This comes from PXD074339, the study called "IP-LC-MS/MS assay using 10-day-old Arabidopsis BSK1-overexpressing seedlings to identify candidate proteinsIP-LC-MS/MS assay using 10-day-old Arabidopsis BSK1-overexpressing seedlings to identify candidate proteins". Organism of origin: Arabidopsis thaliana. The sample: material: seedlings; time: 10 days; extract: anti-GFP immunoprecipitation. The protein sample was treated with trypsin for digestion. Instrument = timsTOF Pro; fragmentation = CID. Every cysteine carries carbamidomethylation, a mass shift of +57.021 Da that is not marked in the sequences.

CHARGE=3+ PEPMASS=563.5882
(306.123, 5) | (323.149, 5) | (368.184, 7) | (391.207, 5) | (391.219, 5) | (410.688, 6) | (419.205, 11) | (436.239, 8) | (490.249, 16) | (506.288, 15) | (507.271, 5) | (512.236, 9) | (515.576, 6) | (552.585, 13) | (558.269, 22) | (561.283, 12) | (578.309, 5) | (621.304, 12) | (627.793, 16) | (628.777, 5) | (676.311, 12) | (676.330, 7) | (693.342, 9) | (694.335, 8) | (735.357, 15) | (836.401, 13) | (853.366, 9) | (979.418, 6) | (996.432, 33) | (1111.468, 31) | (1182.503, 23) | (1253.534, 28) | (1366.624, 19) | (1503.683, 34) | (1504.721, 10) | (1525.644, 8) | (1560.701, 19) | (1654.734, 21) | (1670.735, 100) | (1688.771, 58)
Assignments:
- y4, 506.288
- y5 +D, 621.304
- y6 +N, 735.357
- y6^2, 368.184
- y7 +T, 836.401
- y8 +C, 996.432
- y9 +D, 1111.468
- y10 +A, 1182.503
- y11 +A, 1253.534
- y12 +L, 1366.624
- y13 +H, 1503.683
- y14 +G, 1560.701
- b3 +QGH, 323.149
- b4 +L, 436.239
- b5 +A, 507.271
- b6 +A, 578.309
- b7 +D, 693.342
- b8 +C, 853.366
- y8-NH3, 979.418
- b3-NH3, 306.123
- b4-NH3, 419.205
- b5-NH3, 490.249
- b6-NH3, 561.283
- b7-NH3, 676.311
- b14-NH3, 1525.644
- parent, 1688.771
Candidate peptides: {"QGHLAADCTNDKACK": "firm"}
Mass error: +1.3 ppm; Order not shown by the fragments: K12-K15